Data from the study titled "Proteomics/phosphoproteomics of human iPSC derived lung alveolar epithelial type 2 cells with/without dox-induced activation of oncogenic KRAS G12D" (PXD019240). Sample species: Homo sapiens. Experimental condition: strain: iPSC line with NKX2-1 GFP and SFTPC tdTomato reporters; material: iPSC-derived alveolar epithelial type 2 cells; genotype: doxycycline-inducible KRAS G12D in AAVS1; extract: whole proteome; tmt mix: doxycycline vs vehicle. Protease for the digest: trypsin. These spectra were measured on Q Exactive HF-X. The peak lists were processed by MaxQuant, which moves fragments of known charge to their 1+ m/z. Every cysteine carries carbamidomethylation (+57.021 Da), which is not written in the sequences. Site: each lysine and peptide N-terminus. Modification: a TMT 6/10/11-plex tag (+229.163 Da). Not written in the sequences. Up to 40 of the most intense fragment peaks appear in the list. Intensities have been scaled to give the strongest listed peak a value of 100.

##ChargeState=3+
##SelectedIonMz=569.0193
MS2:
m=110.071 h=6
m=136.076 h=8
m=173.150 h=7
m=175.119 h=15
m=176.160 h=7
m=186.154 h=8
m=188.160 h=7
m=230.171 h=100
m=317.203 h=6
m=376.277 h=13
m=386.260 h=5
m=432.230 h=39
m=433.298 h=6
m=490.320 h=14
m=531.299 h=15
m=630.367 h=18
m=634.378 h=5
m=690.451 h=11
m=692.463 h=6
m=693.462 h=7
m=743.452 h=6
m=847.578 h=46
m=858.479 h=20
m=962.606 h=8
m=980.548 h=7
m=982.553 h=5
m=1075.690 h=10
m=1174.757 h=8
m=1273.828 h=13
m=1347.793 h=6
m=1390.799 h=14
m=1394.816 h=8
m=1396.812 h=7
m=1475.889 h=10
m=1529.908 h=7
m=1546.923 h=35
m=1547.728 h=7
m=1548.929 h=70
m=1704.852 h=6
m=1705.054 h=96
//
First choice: SDVVLDKGGK (near certain, 99%)
Modified residues: only the fixed ones
Formula: C67[13C]12H136N15[15N]3O22
Calculated mass: 1704.0390 Da
Error: -1.7 ppm
Explained intensity: 60%
From protein: UPF0235 protein C15orf40 (C15orf40, Q8WUR7)
Organism: Homo sapiens
Measured neutral mass: 1704.036 Da
Residues the ladder does not order: none
Fragment matches: y_1 376.28, y_2 433.30, y_3 490.32, y_4 847.58, y_5 962.61, y_6 1075.69, y_7 1174.76, y_8 1273.83, b_1 317.20, b_2 432.23, b_3 531.30, b_4 630.37, b_5 743.45, b_6 858.48, precursor 1705.05, cleaved tag 230.17